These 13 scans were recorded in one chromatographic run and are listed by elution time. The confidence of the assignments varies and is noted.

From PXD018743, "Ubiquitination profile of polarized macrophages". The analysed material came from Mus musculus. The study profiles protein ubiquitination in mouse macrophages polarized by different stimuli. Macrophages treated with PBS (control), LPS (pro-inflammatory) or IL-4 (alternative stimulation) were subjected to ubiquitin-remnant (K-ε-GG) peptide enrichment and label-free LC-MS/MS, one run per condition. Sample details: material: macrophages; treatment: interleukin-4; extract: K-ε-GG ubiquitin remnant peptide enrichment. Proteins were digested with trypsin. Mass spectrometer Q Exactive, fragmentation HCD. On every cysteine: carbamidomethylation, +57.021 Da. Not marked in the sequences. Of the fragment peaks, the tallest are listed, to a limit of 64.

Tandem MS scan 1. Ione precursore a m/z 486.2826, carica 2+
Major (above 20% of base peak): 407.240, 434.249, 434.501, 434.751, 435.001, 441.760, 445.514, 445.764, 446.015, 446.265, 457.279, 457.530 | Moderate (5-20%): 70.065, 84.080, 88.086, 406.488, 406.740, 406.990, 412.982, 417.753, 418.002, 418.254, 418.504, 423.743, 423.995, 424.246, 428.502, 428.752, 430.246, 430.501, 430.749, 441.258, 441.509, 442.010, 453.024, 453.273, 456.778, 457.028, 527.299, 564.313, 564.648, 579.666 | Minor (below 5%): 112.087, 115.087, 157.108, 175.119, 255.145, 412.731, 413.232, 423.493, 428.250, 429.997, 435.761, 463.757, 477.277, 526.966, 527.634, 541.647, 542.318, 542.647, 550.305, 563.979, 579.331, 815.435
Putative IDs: no confident match

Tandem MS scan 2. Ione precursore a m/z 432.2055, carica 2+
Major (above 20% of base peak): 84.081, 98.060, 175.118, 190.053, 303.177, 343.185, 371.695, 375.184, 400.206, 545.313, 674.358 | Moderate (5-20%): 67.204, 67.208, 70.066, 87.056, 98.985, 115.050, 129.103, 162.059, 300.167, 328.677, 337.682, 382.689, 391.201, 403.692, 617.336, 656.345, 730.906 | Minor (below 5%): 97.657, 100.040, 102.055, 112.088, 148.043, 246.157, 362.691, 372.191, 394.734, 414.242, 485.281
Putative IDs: no confident match

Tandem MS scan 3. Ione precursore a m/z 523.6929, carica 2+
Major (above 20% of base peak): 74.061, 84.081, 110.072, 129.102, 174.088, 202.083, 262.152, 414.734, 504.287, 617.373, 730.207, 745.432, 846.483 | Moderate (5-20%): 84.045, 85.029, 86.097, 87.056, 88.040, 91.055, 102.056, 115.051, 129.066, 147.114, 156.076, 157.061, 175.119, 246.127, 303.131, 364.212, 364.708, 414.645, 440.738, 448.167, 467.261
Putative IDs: not identified

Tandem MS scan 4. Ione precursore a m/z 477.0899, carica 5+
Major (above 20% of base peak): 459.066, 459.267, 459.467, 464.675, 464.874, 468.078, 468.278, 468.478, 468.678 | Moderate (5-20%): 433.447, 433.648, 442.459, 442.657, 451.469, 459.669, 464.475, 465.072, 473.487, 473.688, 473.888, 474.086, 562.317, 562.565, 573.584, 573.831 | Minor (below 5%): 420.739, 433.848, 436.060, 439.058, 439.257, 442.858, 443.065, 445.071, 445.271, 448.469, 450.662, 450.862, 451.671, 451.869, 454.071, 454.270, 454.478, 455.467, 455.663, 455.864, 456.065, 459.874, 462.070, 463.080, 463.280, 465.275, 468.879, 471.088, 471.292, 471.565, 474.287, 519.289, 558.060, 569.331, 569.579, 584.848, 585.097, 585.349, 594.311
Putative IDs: not identified

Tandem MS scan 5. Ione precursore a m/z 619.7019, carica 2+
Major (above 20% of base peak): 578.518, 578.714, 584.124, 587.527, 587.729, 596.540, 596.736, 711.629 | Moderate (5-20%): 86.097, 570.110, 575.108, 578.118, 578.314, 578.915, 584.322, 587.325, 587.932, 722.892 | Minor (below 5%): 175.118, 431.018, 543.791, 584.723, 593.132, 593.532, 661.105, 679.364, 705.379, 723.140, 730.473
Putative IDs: unidentified

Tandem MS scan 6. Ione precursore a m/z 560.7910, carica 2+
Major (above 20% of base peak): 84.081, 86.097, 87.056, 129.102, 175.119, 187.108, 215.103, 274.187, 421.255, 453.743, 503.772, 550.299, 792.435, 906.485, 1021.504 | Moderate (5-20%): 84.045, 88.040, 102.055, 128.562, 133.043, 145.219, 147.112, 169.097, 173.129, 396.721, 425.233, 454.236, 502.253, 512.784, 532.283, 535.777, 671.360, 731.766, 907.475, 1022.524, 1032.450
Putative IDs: no reliable match

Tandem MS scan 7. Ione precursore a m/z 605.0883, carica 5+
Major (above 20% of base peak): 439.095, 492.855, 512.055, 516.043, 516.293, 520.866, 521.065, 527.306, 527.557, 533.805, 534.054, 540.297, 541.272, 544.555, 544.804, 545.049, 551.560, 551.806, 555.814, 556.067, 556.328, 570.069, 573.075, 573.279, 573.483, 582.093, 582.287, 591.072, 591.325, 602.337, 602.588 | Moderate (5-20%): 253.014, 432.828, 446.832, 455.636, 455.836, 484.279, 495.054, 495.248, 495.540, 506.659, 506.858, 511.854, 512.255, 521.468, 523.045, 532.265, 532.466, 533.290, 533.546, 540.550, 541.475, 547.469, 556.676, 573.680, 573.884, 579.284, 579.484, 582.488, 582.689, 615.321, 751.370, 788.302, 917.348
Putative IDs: no peptide assigned

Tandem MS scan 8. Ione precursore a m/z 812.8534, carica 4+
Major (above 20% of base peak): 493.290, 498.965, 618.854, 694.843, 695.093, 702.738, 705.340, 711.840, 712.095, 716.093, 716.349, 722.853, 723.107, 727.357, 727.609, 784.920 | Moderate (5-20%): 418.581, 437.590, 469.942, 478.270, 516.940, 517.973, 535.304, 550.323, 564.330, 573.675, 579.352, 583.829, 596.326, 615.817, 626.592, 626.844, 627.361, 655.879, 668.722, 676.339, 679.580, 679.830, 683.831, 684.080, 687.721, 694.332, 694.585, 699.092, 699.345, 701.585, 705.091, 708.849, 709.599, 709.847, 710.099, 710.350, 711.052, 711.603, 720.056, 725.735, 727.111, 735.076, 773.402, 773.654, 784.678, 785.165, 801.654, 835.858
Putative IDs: no confident match

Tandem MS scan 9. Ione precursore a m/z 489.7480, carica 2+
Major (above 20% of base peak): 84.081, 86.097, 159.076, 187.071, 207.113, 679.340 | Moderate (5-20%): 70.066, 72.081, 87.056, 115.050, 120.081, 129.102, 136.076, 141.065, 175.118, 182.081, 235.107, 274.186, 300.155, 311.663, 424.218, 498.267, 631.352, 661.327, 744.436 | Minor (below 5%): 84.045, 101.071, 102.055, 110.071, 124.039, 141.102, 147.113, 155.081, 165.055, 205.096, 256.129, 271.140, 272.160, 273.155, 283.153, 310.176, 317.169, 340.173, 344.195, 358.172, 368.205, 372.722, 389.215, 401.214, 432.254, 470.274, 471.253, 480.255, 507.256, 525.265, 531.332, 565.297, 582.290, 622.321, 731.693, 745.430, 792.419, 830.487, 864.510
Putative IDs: not identified

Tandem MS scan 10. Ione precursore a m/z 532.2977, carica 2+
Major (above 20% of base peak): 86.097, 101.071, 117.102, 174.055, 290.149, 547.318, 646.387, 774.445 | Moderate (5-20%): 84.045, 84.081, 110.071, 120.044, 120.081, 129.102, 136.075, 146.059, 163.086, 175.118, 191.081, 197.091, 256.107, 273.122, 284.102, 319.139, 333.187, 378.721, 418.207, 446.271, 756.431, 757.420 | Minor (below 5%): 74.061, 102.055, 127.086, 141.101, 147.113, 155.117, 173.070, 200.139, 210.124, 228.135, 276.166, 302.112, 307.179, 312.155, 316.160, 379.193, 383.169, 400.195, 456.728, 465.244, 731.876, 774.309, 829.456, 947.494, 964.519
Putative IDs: none found

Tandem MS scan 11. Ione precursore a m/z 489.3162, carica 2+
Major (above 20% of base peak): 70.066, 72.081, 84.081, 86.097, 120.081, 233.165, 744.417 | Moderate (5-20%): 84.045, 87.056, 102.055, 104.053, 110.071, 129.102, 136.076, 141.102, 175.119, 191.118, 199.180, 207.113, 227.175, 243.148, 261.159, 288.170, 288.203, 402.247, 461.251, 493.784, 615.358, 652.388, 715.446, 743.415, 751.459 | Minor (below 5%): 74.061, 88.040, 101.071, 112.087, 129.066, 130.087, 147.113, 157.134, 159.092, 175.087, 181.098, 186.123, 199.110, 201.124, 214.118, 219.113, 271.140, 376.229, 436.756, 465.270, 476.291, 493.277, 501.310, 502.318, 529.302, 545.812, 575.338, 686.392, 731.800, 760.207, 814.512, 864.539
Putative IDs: {"ILVLHLNR": 0.60}
What each peak is: 86.097 is imm(L/I) | 72.081 is imm(V) | 110.071 is imm(H) | 175.119 is y1+ | 199.180 is a2+ | 751.459 is y6+ | 227.175 is b2+ | 87.056 is imm(N) | 652.388 is y5+ | 402.247 is y3+ | 376.229 is y6++ | 864.539 is y7+ | 112.087 is imm(R-NH3)

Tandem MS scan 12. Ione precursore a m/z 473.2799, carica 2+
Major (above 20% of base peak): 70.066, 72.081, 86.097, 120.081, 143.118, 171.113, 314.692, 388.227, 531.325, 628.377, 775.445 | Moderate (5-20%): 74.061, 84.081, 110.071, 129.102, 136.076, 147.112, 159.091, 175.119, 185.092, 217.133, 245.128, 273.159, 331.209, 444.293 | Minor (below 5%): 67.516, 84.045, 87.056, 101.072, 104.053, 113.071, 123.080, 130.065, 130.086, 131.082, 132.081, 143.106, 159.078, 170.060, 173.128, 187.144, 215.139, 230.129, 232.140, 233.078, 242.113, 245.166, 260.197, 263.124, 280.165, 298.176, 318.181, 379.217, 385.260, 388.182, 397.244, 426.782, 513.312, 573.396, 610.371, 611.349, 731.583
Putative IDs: not identified

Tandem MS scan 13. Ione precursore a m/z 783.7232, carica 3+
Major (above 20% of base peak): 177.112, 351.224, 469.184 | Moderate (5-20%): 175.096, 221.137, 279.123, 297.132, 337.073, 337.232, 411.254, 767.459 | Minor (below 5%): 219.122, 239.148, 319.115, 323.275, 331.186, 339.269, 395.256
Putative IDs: no confident match